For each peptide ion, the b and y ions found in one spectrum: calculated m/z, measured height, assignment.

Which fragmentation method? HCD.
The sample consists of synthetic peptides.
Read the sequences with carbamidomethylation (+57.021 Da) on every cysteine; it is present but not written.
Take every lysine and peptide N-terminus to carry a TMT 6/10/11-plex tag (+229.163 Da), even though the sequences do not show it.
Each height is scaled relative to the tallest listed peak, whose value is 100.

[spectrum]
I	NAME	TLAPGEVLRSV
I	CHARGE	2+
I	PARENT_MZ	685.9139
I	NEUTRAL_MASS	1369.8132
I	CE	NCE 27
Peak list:
205.118 (7) y2
287.190 (3) y5^2+
331.218 (45) b1
361.219 (3) y3
428.748 (3) y8^2+
444.302 (42) b2
474.303 (4) y4
515.339 (100) b3
573.372 (34) y5
583.858 (83) b9^2+
612.392 (3) b4
627.374 (23) b10^2+
759.436 (4) y7
798.456 (38) b6
856.489 (65) y8
897.524 (16) b7
927.526 (22) y9
1010.608 (6) b8
1040.610 (19) y10

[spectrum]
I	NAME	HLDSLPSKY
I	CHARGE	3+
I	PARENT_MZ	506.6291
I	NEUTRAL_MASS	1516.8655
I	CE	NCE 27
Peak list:
182.081 (2) y1
298.174 (11) b3^2+
341.690 (32) b4^2+
362.216 (59) y4^2+
367.229 (5) b1
398.232 (6) b5^2+
418.758 (1) y5^2+
480.313 (4) b2
539.339 (12) y2
595.340 (11) b3
626.371 (27) y3
682.372 (46) b4
723.424 (100) y4
795.456 (40) b5
923.540 (1) y6

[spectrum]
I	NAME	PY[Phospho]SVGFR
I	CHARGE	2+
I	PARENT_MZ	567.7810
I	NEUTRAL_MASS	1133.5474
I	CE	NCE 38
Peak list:
175.119 (100) y1
322.187 (22) y2
379.209 (32) y3
478.277 (9) y4
565.309 (7) y5
570.253 (11) b2
657.285 (38) b3
756.353 (33) b4
808.339 (6) y6
813.375 (62) b5